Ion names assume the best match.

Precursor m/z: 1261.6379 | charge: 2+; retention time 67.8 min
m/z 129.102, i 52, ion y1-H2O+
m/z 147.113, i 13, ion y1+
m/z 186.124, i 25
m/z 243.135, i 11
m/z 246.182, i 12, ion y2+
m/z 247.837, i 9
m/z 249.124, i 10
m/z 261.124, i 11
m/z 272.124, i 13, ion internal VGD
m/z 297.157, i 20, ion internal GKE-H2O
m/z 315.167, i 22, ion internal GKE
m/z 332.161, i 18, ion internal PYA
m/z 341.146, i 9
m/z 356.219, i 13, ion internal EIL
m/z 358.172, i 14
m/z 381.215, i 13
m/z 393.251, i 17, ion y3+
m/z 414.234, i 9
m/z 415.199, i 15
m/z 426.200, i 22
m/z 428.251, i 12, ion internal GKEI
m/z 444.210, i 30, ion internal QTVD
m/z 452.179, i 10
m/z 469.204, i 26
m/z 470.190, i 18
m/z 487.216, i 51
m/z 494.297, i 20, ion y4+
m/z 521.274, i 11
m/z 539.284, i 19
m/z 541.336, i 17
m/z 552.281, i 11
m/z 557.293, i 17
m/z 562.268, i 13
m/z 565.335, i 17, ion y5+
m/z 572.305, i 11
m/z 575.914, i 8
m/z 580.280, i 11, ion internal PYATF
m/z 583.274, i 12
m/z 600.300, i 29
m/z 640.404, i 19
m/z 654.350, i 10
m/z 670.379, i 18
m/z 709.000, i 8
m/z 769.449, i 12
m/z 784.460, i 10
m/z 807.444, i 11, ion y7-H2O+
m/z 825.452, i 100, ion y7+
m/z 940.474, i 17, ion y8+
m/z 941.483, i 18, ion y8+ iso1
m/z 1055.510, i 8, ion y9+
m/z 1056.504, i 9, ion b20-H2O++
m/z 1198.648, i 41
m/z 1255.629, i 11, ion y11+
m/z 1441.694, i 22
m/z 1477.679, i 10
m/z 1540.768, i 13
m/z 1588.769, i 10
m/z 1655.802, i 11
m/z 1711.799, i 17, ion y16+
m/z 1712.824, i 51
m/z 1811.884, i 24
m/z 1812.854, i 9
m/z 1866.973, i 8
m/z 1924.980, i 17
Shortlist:
- (+42.01)-EGKEILVGDVGQTVDDPYATFVK, 0.90
Calculated monoisotopic mass: 2521.2588 Da; Intensity explained: 40%; Bonds covered: 10 of 22; Protein: Cofilin-1 (CFL1, P23528); Precursor neutral mass: 2521.261 Da

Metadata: Material from Homo sapiens was analysed. Experimental condition: clinical group: histologically normal; time: adult; material: natural killer cells; extract: basic reversed-phase peptide fractionation; method: basic reversed-phase fractionation, LTQ Orbitrap Elite; fraction: 28. Tandem mass spectra were obtained by HCD.